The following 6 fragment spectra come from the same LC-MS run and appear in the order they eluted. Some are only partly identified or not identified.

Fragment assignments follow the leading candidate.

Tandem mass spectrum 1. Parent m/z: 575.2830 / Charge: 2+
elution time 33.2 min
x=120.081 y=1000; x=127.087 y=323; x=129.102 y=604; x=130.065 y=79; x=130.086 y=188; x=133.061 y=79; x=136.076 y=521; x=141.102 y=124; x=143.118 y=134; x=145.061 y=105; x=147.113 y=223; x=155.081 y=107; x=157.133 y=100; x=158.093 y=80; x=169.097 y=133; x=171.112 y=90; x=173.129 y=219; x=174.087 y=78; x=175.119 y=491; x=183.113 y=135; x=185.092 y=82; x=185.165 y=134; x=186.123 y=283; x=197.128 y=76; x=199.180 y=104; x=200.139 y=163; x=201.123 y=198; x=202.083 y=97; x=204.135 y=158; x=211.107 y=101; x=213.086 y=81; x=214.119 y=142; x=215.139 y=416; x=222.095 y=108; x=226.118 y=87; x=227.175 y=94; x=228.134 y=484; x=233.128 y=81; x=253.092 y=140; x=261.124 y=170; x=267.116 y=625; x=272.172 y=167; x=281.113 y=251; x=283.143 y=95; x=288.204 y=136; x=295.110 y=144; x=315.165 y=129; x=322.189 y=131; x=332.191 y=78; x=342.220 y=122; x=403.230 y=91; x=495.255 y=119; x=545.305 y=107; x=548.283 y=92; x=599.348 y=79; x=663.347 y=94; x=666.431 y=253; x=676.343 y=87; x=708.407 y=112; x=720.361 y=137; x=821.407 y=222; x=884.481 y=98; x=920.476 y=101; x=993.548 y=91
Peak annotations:
y1 +R 175.119
y3 +ID 403.230
y5 +LM(ox) 663.347
b2 +NS 202.083
y1-NH3 158.093
y5-CH4SO 599.348
y8-CH4SO 884.481
a2 174.087
Peptide: NSGDLLM(ox)IDR
Conf.: 0.40

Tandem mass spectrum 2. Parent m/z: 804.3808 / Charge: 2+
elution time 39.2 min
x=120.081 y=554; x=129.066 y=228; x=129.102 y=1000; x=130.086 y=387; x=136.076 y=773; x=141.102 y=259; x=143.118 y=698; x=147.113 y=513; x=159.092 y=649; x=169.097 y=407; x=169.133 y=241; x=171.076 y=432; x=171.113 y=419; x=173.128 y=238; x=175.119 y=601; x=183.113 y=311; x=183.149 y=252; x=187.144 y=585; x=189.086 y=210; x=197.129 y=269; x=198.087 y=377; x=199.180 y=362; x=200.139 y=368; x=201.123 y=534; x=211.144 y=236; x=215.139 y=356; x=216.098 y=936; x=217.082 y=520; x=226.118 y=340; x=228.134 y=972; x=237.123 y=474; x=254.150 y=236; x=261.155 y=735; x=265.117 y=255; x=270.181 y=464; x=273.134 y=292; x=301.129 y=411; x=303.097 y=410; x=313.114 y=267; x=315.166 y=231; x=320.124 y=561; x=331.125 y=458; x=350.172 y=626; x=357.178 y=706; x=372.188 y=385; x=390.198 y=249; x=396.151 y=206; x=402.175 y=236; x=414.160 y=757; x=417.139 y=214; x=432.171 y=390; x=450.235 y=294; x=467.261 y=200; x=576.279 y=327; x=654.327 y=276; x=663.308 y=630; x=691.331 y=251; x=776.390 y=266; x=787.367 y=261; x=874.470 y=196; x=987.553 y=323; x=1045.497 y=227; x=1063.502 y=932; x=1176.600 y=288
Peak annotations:
y1 +K 147.113
y2 +N 261.155
y3 +E 390.198
y4 +W 576.279
y5 +S 663.308
y6 +I 776.390
y9 +GTE 1063.502
b2 +TD 217.082
b3 +N 331.125
b4 +T 432.171
y1-H2O 129.102
y1-NH3 130.086
y3-H2O 372.188
y9-H2O 1045.497
b3-H2O 313.114
b4-H2O 414.160
a2 189.086
immonium W 159.092
Peptide: TDNTLGTEISWENK
Conf.: 0.99
Mods: none; Mass error: -0.3 ppm; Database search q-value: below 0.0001; Protein: Non-selective voltage-gated ion channel VDAC3 (Vdac3, Q60931); Order not shown by the fragments: T1-D2, G6-E8

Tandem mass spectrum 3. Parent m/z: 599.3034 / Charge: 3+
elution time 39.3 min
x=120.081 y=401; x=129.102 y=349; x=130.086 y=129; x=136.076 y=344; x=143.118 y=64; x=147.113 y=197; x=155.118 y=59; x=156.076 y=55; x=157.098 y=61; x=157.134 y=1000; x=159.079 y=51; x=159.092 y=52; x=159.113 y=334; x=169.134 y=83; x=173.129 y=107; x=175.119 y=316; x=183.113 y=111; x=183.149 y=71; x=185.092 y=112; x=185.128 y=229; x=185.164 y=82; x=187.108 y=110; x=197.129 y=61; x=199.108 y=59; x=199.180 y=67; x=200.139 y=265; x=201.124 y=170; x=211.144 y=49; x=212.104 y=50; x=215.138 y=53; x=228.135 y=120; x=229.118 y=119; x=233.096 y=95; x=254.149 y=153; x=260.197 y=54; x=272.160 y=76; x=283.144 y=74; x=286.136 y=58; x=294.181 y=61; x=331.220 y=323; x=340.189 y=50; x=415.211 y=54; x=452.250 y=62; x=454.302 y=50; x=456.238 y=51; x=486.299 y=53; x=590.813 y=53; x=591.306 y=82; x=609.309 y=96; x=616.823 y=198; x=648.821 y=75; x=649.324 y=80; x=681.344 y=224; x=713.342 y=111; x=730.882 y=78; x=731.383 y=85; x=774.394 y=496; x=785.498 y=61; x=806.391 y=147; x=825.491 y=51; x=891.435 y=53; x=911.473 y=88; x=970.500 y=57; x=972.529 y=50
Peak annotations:
y1 +R 175.119
y2 +R 331.220
y4 +YD 609.309
y11^2 648.821
y12^2 +E 713.342
y14^2 +SV 806.391
b2 +AI 185.128
b3 +S 272.160
y7-NH3 891.435
y11-CH4SO^2 616.823
y12-CH4SO^2 681.344
y14-CH4SO^2 774.394
b3-H2O 254.149
a2 157.134
immonium Y 136.076
y11^2 M+1 649.324
Peptide: AISVEGM(ox)AIALDYDRR
Conf.: 0.85
Mods: oxidation on M7; Mass error: -2.8 ppm; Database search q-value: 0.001; Protein: Low-density lipoprotein receptor-related protein 2 (Lrp2, A2ARV4); Order not shown by the fragments: A1-I2, G6-D12, Y13-D14

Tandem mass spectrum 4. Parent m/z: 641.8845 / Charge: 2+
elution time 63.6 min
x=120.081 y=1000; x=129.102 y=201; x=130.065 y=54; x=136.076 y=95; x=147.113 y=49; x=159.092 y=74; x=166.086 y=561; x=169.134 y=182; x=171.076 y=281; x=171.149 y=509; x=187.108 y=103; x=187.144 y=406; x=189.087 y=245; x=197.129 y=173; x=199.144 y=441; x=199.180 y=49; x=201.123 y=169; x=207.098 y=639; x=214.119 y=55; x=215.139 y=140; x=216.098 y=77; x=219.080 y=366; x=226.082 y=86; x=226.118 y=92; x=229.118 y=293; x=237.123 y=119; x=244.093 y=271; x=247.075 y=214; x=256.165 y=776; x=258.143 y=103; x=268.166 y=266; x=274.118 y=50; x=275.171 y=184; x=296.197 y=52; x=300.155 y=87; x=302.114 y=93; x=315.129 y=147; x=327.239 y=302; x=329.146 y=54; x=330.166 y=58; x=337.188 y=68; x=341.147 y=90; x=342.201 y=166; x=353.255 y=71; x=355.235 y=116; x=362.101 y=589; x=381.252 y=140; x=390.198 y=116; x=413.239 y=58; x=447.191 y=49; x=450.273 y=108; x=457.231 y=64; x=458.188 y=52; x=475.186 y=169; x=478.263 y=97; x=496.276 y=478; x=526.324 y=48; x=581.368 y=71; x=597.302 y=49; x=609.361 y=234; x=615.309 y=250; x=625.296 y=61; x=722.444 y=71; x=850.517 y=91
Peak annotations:
y2 +TS 207.098
b2 +VV 199.144
b3 +G 256.165
b4 +V 355.235
y2-H2O 189.087
a2 171.149
a4 327.239
PVA internal 268.166
VPV internal 296.197
ALD internal 300.155
LDL internal 342.201
PVAL internal 381.252
ALDL internal 413.239
PVALD internal 496.276
PVALDL internal 609.361
Peptide: VVGVPVALDLITS
Conf.: 0.70

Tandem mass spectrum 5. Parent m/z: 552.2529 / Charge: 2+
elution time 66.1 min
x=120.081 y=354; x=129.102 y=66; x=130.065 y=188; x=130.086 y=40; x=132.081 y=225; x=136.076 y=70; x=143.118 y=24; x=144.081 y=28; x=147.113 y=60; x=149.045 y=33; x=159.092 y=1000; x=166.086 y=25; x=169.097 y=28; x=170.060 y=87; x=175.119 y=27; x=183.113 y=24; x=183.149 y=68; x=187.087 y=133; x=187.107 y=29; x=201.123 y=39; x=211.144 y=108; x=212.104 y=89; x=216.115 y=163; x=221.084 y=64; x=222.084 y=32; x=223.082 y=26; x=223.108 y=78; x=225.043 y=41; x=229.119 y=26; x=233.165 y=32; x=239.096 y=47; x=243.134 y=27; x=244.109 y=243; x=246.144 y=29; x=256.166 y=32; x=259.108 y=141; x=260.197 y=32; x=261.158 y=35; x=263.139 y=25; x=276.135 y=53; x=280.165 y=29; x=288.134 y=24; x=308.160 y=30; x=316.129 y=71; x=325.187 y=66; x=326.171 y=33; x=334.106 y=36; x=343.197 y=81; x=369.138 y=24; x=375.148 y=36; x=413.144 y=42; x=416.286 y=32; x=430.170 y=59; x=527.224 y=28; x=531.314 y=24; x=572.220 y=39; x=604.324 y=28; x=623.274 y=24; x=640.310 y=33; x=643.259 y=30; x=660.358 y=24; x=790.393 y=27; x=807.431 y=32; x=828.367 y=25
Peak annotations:
y2 +WA 276.135
b2 +WE 316.129
b3 +N 430.170
b4 +P 527.224
b5 +L 640.310
b7 +MG 828.367
b3-NH3 413.144
b5-NH3 623.274
a2 288.134
NPL internal 325.187
MGW internal 375.148
immonium W 159.092
Peptide: WENPLMGWA
Conf.: 0.70

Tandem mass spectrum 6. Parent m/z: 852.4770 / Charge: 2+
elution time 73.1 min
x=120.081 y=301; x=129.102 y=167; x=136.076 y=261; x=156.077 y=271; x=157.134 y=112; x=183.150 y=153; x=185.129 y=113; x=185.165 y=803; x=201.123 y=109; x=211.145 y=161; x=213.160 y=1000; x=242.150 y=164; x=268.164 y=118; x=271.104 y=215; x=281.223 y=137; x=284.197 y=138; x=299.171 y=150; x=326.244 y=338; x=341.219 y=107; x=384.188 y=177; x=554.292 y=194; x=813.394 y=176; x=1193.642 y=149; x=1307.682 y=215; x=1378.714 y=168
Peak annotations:
y1 +H 156.077
y2 +D 271.104
y3 +L 384.188
y5 +AV 554.292
y7 +MQ 813.394
y11 1193.642
y13 +GG 1307.682
y14 +A 1378.714
b2 +LV 213.160
b3 +L 326.244
a2 185.165
LA-CO internal 157.134
PL-CO internal 183.150
LA internal 185.129
PL internal 211.145
LAG internal 242.150
GPL internal 268.164
VLA internal 284.197
QAV internal 299.171
VLAG internal 341.219
Peptide: LVLAGGPLGIMQAVLDH
Conf.: 0.99
Mods: none; Mass error: -2.7 ppm; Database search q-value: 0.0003; Protein: Isovaleryl-CoA dehydrogenase, mitochondrial (Ivd, Q9JHI5); Order not shown by the fragments: L1-V2, P7-I10, M11-Q12, A13-V14

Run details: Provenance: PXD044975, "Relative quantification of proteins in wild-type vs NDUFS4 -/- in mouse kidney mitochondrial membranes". The biological material was derived from Mus musculus. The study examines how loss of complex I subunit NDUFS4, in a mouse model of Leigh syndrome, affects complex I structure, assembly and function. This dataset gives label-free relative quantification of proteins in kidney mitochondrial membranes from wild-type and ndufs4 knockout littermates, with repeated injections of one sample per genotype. Experimental condition: material: kidney mitochondrial membranes; genotype: wild type; health: healthy; time: age 4-5 weeks. Enzyme: trypsin. The spectra come from Q Exactive HF, and fragmentation was by HCD.